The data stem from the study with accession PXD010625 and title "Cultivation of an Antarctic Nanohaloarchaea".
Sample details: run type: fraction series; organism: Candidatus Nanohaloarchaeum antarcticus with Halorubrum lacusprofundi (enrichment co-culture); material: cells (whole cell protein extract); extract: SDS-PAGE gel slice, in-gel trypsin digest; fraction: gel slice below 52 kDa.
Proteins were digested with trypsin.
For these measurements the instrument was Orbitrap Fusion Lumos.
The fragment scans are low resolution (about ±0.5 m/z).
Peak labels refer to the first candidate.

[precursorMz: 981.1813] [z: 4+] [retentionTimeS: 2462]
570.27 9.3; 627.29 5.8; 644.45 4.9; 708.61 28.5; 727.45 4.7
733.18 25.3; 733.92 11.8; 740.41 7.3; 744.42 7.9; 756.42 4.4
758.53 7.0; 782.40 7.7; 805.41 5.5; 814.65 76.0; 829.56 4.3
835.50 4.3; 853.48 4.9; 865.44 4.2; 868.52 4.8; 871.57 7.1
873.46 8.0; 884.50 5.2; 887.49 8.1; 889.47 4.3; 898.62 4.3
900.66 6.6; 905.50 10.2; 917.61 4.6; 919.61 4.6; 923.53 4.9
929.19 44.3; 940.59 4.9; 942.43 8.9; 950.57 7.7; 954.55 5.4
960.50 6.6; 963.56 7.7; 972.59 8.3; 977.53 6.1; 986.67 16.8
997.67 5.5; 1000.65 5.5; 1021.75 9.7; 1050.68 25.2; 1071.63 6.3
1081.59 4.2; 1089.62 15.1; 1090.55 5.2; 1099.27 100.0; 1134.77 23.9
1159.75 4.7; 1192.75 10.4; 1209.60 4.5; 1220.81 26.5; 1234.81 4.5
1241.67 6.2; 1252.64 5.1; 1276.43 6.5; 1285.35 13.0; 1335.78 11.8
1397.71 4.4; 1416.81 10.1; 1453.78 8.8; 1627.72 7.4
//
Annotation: 744.42: y6 | 873.46: y7 +E | 708.61: y12^2+ | 1627.72: y14 +PD | 814.65: y14^2+ | 929.19: y17^2+ +GGD | 986.67: y18^2+ +D | 1021.75: y19^2+ +A | 1050.68: y20^2+ +G | 1099.27: y21^2+ +P | 733.18: y21^3+ | 1134.77: y22^2+ +A | 1220.81: y24^2+ +GD | 1285.35: y25^2+ +E | 758.53: b7 | 905.50: b8 +F | 1089.62: b10 +LA | 1252.64: b11 +Y | 940.59: b18^2+ | 1397.71: y12-H2O | 627.29: b6-H2O | 740.41: b7-H2O | 887.49: b8-H2O | 1071.63: b10-H2O | 1335.78: y26^2+ or b12-H2O
Matches:
1. EASLEDLFLAYTEGDAPGADGGDPDERAGEEPEEVDR - 99%
Modifications: none; Elemental formula: C164H245N43O69; Theoretical neutral mass: 3920.6984 Da; Precursor error: -0.6 ppm; Explained intensity: 68%; Bond coverage: 16 of 36; Order not fixed by the main ion series: E1-L7, L9-A10, G14-D15, G21-D23, P24-D25, E26-E30, P32-R37